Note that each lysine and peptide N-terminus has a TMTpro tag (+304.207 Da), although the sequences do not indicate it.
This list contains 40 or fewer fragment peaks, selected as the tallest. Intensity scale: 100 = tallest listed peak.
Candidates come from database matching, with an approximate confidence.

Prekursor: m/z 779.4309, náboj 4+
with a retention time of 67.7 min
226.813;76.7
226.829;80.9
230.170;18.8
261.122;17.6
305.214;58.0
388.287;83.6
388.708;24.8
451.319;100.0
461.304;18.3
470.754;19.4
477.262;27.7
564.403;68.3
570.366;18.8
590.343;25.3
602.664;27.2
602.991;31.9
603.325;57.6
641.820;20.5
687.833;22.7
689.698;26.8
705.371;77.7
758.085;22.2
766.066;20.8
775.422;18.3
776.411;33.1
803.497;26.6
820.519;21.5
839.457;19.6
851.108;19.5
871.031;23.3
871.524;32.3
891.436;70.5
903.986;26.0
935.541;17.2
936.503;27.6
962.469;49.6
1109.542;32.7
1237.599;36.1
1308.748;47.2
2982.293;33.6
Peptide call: GDIDAN(deam)AFQHKPYLDQQLK
P(correct): 50%
Close rivals: GDIDAN(deam)AFQHKPYLDQQIK (50%)
Measured neutral mass: 3113.694 Da
Identified fragments for the first candidate: 261.122 = int PY, 305.214 = cleaved tag, 451.319 = y(1), 477.262 = b(2), 564.403 = y(2), 570.366 = int HK, 590.343 = b(3), 602.991 = b(11)^3+, 603.325 = b(11)^3+ isotope, 687.833 = b(10)^2+, 689.698 = b(13)^3+, 705.371 = b(4), 776.411 = b(5), 803.497 = y(4)-NH3, 820.519 = y(4), 851.108 = b(17)^3+, 871.031 = y(9)^2+, 891.436 = b(6), 903.986 = b(11)^2+, 935.541 = y(5), 962.469 = b(7), 1109.542 = b(8), 1237.599 = b(9), 1308.748 = y(8)

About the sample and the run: The proteins underwent trypsin digestion. For these measurements the instrument was Orbitrap Fusion Lumos.